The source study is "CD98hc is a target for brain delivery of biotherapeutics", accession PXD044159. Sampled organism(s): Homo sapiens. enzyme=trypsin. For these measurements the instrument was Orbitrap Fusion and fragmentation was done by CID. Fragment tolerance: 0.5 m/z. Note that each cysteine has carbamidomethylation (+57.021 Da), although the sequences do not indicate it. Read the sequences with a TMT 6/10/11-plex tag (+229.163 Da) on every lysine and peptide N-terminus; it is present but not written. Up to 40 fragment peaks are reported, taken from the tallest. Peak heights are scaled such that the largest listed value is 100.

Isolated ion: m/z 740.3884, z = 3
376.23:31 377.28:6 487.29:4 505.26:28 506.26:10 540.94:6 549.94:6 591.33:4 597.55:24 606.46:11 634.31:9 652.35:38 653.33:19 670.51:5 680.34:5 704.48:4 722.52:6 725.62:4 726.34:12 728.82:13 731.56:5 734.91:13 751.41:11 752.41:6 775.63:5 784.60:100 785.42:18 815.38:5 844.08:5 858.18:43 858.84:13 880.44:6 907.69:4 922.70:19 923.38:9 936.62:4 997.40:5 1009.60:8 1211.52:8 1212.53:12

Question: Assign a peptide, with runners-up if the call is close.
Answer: SYSATEETLQEVFEK
Assignment confidence: secure

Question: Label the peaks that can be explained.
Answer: 376.23 (y1) | 377.28 (y1+i) | 487.29 (y2-H2O) | 505.26 (y2) | 506.26 (y2+i) | 540.94 (b8-H2O^2) | 549.94 (b8^2) | 597.55 (b9-H2O^2) | 606.46 (b9^2) | 634.31 (y3-H2O) | 652.35 (y3) | 653.33 (y3+i) | 670.51 (b10^2) | 726.34 (b11-H2O^2 or b11-NH3^2) | 734.91 (b11^2) | 751.41 (y4) | 752.41 (y4+i) | 784.60 (b12^2) | 858.18 (b13^2) | 880.44 (y5) | 922.70 (b14^2) | 997.40 (b7) | 1211.52 (b9)

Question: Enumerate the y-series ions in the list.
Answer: y1, y2, y3, y4 and y5.

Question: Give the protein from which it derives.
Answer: Nucleolin (NCL, P19338), residues 494 to 508.

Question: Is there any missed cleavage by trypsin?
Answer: No, none.